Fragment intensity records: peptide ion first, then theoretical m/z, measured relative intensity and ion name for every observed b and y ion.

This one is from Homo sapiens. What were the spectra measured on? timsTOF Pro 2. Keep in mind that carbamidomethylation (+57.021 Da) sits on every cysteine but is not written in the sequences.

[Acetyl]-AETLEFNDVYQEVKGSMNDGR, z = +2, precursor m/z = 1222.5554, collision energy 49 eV
[586.272, 84] b5
[592.251, 100] y5
[679.283, 92] y6
[733.340, 98] b6
[736.304, 41] y7
[864.399, 67] y8
[962.410, 71] b8
[1061.479, 20] b9
[1092.510, 47] y10
[1224.542, 80] b10
[1482.701, 94] y13

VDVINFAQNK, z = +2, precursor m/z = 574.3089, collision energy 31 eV
[215.103, 7] b2
[261.156, 11] y2
[314.171, 26] b3
[389.214, 35] y3
[427.255, 9] b4
[460.251, 41] y4
[541.298, 15] b5
[607.320, 48] y5
[688.366, 4] b6
[721.363, 100] y6
[759.404, 12] b7
[834.447, 23] y7
[887.462, 10] b8
[933.515, 36] y8
[1001.505, 5] b9
[1048.542, 16] y9

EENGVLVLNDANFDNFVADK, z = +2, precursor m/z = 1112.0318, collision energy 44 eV
[259.092, 31] b2
[333.177, 62] y3
[430.157, 100] b4
[432.245, 74] y4
[529.225, 81] b5
[579.314, 83] y5
[642.309, 99] b6
[741.378, 83] b7
[808.384, 81] y7
[854.462, 61] b8
[955.452, 69] y8
[968.505, 67] b9
[1069.495, 38] y9
[1083.532, 36] b10
[1140.532, 30] y10
[1154.569, 48] b11
[1255.559, 12] y11
[1369.602, 12] y12
[1482.686, 14] y13
[1530.707, 74] b14
[1694.838, 36] y15

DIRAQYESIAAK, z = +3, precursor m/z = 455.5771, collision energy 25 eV
[245.155, 23] y5 2+
[289.187, 36] y3
[385.219, 22] b3
[402.271, 37] y4
[455.237, 13] y8 2+
[456.257, 16] b4
[489.303, 100] y5
[568.807, 30] y10 2+
[584.315, 92] b5
[609.809, 28] b11 2+
[618.346, 75] y6
[625.349, 41] y11 2+
[747.378, 44] b6
[781.409, 33] y7
[876.421, 12] b7
[963.453, 16] b8
[980.505, 13] y9

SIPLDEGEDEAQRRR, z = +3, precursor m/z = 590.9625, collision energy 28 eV
[298.176, 7] b3
[343.712, 9] y5 2+
[408.233, 8] y6 2+
[558.779, 12] y9 2+
[623.300, 7] y10 2+
[680.814, 13] y11 2+
[737.356, 22] y12 2+
[785.882, 100] y13 2+
[798.884, 6] b14 2+
[815.459, 6] y6

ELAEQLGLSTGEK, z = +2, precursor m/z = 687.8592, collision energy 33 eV
[243.134, 100] b2
[314.171, 39] b3
[333.177, 37] y3
[434.225, 7] y4
[521.257, 49] y5
[634.341, 35] y6
[684.356, 58] b6
[691.362, 33] y7
[804.446, 38] y8
[854.462, 52] b8
[932.505, 31] y9
[1061.547, 48] y10
[1132.584, 31] y11

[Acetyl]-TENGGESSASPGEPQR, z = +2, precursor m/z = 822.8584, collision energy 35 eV
[387.151, 100] b3
[444.173, 72] b4
[501.194, 61] b5
[630.237, 84] b6
[1015.480, 98] y10
[1144.523, 77] y11
[1201.544, 39] y12
[1258.566, 17] y13

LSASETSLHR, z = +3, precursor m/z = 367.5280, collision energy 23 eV
[307.174, 23] y5 2+
[312.178, 10] y2
[371.696, 28] y6 2+
[415.212, 16] y7 2+
[425.262, 24] y3
[450.730, 19] y8 2+
[494.246, 24] y9 2+
[512.294, 38] y4
[613.342, 100] y5
[742.384, 40] y6
[829.416, 45] y7
[900.453, 12] y8

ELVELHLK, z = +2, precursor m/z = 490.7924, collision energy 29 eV
[243.134, 9] b2
[260.197, 25] y2
[342.202, 19] b3
[397.256, 23] y3
[471.245, 15] b4
[510.340, 25] y4
[639.382, 44] y5
[721.388, 24] b6
[738.451, 100] y6
[834.472, 16] b7
[851.535, 8] y7